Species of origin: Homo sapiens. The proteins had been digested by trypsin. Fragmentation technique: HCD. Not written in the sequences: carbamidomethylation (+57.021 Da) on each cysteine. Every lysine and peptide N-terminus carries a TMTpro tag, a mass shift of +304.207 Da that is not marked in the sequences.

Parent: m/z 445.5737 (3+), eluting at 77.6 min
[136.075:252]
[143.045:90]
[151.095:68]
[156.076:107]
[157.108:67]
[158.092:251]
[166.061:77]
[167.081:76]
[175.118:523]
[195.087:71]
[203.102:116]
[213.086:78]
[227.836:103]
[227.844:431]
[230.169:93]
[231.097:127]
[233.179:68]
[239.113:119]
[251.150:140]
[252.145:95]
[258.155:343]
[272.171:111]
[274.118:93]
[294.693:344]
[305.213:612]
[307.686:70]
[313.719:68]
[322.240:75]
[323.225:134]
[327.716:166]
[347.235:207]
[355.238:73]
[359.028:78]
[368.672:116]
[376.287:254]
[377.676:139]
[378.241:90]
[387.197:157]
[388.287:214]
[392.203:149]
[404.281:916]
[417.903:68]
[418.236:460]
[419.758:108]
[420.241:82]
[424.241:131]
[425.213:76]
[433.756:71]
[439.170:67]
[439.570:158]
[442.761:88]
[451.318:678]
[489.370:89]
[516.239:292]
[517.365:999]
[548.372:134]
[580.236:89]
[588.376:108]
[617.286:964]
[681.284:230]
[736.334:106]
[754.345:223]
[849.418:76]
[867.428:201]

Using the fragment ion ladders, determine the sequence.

Precursor record: m/z 445.5737 | charge 3+ | neutral mass 1333.699 Da.

Stepping through the y ions from the C-terminus, beginning from water plus a proton (19.018):
y1 175.118: +156.100 = R
y(n) 580.236: +405.118 = unidentified residues
y(n) 681.284: +101.048 = T
From the last y ion up to MH+: 653.42 = unidentified residues

From the N-terminus, the b series, with one proton (1.007) as its origin:
b1 404.281: +403.274 = V with the terminal +304.21
b2 517.365: +113.084 = L/I

Joining the ladders at b 517.365 and y 681.284: 137.06 = H

Combined: VLHT[405.118 Da]R. These steps give only the mass of each gap. I and L are not distinguished.

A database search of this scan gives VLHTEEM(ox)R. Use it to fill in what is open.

405.118 Da is EEM(ox), whose residues add up to 405.121.
Whole peptide: calculated 1333.698 Da, measured 1333.699.

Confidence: firm, 99%
Fragment matches: 157.108 [y(1)-H2O]; 158.092 [y(1)-NH3]; 175.118 [y(1)]; 258.155 [y(2)-CH4SO]; 305.213 [whole tag]; 327.716 [b(3)^2+]; 376.287 [a(1)]; 378.241 [b(4)^2+]; 387.197 [y(3)-CH4SO]; 404.281 [b(1)]; 424.241 [precursor-CH4SO^3+]; 433.756 [b(5)-H2O^2+]; 439.570 [precursor-H2O^3+]; 442.761 [b(5)^2+]; 489.370 [a(2)]; 516.239 [y(4)-CH4SO]; 517.365 [b(2)]; 580.236 [y(4)]; 617.286 [y(5)-CH4SO]; 681.284 [y(5)]; 754.345 [y(6)-CH4SO]; 867.428 [y(7)-CH4SO]